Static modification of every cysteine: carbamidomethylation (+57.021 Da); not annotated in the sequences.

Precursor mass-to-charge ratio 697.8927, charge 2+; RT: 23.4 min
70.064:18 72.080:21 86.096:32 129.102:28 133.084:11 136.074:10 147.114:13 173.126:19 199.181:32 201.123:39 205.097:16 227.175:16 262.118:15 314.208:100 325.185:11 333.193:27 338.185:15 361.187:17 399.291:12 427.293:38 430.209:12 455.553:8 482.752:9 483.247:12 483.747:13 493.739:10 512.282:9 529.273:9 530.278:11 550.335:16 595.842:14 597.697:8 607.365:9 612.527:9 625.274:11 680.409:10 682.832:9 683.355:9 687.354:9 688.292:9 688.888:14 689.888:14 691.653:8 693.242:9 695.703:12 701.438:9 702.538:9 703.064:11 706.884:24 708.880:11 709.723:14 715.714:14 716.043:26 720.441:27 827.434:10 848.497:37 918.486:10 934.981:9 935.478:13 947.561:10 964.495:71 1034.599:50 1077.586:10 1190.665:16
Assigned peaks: 72.080 is imm(V), 86.096 is imm(L/I), 136.074 is imm(Y), 205.097 is b(2)+, 262.118 is b(3)+, 333.193 is a(4)+, 338.185 is y(2)+, 361.187 is b(4)+, 430.209 is b(5)-H2O+, 529.273 is b(6)-H2O+, 550.335 is y(4)+, 595.842 is y(11)++, 688.888 is precursor-H2O++, 720.441 is y(6)+, 827.434 is b(9)-H2O+, 848.497 is y(7)+, 947.561 is y(8)+, 1034.599 is y(9)+
Candidate sequences:
* GFGVSVQGIIVYR (secure)
Molecular formula: C65H103N17O17
Calculated monoisotopic mass: 1393.7718 Da
Precursor mass error: -0.7 ppm
Backbone bonds with an ion: 8 of 12
From protein: ADP/ATP translocase (SLC25A31, F7DPW3)
Location: 192-204
Protein's organism: Equus caballus

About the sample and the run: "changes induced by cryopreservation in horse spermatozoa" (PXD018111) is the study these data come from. Derived from Equus caballus. Sample conditions: material: spermatozoa; method: UHPLC-Q-TOF MS/MS, positive mode. The sample was digested using trypsin. The fragments were produced by CID.